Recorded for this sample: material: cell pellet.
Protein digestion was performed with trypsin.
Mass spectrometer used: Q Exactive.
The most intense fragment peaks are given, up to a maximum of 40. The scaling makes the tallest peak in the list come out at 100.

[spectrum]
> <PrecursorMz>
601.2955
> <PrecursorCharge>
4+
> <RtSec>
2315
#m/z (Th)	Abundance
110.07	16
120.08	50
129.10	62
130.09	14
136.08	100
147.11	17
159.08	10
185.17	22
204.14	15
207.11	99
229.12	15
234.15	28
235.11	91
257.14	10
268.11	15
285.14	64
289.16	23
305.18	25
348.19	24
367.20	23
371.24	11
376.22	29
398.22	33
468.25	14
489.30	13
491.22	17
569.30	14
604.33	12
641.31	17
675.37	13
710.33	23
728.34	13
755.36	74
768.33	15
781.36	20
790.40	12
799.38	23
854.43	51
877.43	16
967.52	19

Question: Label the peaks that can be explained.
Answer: {"110.07": "H immonium", "120.08": "F immonium", "129.10": "y1-H2O", "130.09": "y1-NH3", "147.11": "y1", "234.15": "y2", "257.14": "a2", "285.14": "b2", "305.18": "y3", "376.22": "y4", "398.22": "b3", "489.30": "y5", "604.33": "y6", "641.31": "b5", "675.37": "y7", "710.33": "b6-H2O", "728.34": "b6", "781.36": "b7-H2O", "790.40": "y8", "799.38": "b7", "877.43": "y9"}

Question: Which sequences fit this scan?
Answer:
1. FHLQDSALDGKQNASDADIAASK - 99%
Likely also present: AYLVGETTYGK/2 at m/z 601.31, with y2 204.14, b2 235.11, b3 348.19, y3 367.20, y4 468.25, y5 569.30, y7 755.36, y8 854.43